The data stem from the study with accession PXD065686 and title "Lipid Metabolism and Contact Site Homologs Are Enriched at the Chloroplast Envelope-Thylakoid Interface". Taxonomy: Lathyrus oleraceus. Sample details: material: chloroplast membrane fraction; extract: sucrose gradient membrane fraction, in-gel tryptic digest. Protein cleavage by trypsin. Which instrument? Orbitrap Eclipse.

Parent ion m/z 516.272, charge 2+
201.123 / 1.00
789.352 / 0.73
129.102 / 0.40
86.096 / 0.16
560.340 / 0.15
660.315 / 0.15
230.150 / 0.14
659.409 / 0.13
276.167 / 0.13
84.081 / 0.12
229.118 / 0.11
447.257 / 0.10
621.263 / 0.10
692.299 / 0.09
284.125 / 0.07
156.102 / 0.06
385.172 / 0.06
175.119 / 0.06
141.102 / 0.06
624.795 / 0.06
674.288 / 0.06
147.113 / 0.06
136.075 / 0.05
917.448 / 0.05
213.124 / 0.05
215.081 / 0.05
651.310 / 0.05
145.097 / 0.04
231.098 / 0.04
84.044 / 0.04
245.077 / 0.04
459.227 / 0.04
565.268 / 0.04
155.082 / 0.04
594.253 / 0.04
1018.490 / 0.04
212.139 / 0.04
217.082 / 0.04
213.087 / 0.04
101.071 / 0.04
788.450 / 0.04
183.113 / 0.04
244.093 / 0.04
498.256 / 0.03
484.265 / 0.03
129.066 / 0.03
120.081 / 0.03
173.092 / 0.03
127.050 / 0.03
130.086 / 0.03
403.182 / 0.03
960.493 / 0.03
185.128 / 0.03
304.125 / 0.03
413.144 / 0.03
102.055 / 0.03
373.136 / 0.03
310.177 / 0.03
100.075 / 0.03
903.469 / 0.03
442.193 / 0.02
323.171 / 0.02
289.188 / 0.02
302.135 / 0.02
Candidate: AGN(deam)EVLGTAAK, probability 99%
Modifications: deamidation on N3 | Matched intensity: 45% | Cleavages seen: 8 of 10 | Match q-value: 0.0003 | Neutral mass: 1030.529 Da
Assigned peaks:
201.123 / 1.00 (y2-NH3)
789.352 / 0.73 (?)
129.102 / 0.40 (y1-H2O)
86.096 / 0.16 (imm L/I)
560.340 / 0.15 (y6)
660.315 / 0.15 (?)
230.150 / 0.14 (?)
659.409 / 0.13 (y7)
276.167 / 0.13 (?)
84.081 / 0.12 (imm K-NH3)
229.118 / 0.11 (?)
447.257 / 0.10 (y5)
621.263 / 0.10 (?)
692.299 / 0.09 (?)
284.125 / 0.07 (?)
156.102 / 0.06 (?)
385.172 / 0.06 (?)
175.119 / 0.06 (?)
141.102 / 0.06 (?)
624.795 / 0.06 (?)
674.288 / 0.06 (?)
147.113 / 0.06 (y1)
136.075 / 0.05 (?)
917.448 / 0.05 (?)
213.124 / 0.05 (?)
215.081 / 0.05 (?)
651.310 / 0.05 (?)
145.097 / 0.04 (?)
231.098 / 0.04 (?)
84.044 / 0.04 (imm E-H2O)
245.077 / 0.04 (?)
459.227 / 0.04 (?)
565.268 / 0.04 (?)
155.082 / 0.04 (?)
594.253 / 0.04 (?)
1018.490 / 0.04 (?)
212.139 / 0.04 (?)
217.082 / 0.04 (?)
213.087 / 0.04 (?)
101.071 / 0.04 (a2)
788.450 / 0.04 (y8)
183.113 / 0.04 (?)
244.093 / 0.04 (b3)
498.256 / 0.03 (?)
484.265 / 0.03 (?)
129.066 / 0.03 (b2)
120.081 / 0.03 (?)
173.092 / 0.03 (?)
127.050 / 0.03 (?)
130.086 / 0.03 (y1-NH3)
403.182 / 0.03 (?)
960.493 / 0.03 (y10)
185.128 / 0.03 (?)
304.125 / 0.03 (?)
413.144 / 0.03 (?)
102.055 / 0.03 (imm E)
373.136 / 0.03 (b4)
310.177 / 0.03 (?)
100.075 / 0.03 (?)
903.469 / 0.03 (y9)
442.193 / 0.02 (?)
323.171 / 0.02 (?)
289.188 / 0.02 (y3)
302.135 / 0.02 (?)